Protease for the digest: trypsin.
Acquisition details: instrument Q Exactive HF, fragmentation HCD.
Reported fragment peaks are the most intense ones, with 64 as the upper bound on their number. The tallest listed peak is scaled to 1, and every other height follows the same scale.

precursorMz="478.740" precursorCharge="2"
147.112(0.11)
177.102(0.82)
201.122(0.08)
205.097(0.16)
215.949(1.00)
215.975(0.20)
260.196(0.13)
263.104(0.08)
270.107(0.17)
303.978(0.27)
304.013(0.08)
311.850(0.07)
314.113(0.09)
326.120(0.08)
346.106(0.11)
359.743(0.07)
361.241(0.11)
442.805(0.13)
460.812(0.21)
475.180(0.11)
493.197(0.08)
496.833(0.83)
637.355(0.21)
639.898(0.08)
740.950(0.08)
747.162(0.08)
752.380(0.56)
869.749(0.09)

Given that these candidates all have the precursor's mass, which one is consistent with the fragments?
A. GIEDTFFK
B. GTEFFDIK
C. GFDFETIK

C; GFDFETIK. Matched b and y fragment ions: 1 for A, 2 for B and 6 for C.

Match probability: 99%
What each peak is: 147.112 -> y1 | 177.102 -> a2 | 205.097 -> b2 | 260.196 -> y2 | 361.241 -> y3 | 637.355 -> y5 | 752.380 -> y6